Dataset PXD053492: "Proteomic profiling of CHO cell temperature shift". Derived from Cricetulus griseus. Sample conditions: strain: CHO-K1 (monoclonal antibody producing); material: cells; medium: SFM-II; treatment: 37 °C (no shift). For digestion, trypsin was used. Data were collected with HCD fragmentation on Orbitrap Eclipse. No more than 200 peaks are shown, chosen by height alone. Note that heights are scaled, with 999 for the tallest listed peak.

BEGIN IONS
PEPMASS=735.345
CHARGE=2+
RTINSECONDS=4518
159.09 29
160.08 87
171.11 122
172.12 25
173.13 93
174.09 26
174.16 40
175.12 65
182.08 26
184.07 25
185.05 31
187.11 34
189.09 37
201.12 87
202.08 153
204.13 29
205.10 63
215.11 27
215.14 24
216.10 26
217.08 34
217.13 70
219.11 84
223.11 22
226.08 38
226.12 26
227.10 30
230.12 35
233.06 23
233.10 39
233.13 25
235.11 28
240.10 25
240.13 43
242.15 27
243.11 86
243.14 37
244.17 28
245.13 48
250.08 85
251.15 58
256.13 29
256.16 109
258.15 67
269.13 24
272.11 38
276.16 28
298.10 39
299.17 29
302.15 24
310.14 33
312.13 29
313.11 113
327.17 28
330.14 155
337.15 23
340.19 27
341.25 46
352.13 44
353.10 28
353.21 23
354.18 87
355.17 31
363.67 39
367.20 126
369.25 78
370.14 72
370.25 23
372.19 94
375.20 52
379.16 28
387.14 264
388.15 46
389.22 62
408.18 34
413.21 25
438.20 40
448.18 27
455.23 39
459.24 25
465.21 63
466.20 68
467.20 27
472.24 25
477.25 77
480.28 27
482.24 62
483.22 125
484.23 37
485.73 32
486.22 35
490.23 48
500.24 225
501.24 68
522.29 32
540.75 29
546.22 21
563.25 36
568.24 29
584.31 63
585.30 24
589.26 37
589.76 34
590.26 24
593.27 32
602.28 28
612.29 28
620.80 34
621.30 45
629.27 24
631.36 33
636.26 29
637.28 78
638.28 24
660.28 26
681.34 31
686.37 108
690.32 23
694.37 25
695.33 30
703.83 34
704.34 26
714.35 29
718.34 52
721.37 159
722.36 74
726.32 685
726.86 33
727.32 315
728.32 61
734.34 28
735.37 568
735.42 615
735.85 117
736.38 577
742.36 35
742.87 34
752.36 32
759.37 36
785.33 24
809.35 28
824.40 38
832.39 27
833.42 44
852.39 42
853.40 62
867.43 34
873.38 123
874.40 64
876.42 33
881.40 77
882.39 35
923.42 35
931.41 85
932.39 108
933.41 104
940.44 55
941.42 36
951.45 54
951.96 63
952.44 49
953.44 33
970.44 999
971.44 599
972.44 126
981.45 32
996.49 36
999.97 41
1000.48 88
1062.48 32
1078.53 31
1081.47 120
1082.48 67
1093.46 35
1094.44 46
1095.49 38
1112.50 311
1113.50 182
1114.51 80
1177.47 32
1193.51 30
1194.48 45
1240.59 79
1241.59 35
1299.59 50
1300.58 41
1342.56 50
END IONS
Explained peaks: 970.44 = y8 | 726.32 = y6 | 971.44 = y8 iso1 | 727.32 = y6 iso1 | 387.14 = y3 | 500.24 = b5 | 330.14 = int. SNQ | 483.22 = b5-17 | 873.38 = y7 | 171.11 = b2 | 1081.47 = y9-17 | 372.19 = b4 | 354.18 = b4-18 | 250.08 = y2 | 637.28 = int. PELHC[Carbamidomethyl] | 477.25 = int. PELH | 501.24 = b5 iso1 | 258.15 = b3 | 1082.48 = y9-17 iso1 | 584.31 = int. PFPEL | 482.24 = b5-18 | 728.32 = y6 iso2 | 1299.59 = y11 | 388.15 = y3 iso1 | 240.13 = b3-18 | 363.67 = y6^2+ | 824.40 = b8-17 | 486.22 = y8^2+ iso1 | 485.73 = y8^2+ | 355.17 = b4-17 | 540.75 = y9-18^2+ | 340.19 = int. PEL | 172.12 = b2 iso1 | 629.27 = y5 | 638.28 = int. PELHC[Carbamidomethyl] iso1
Top hit: GISNQPFPELHC[Carbamidomethyl]A
Estimated probability: 99%
Formula: C64H96N18O20S
Matched intensity: 36%
Bonds covered: 9 of 12
Precursor neutral mass: 1468.675 Da
Cleavage: one end was not made by the enzyme
Stretches of unproven order: G1-I2, E9-L10, C12-A13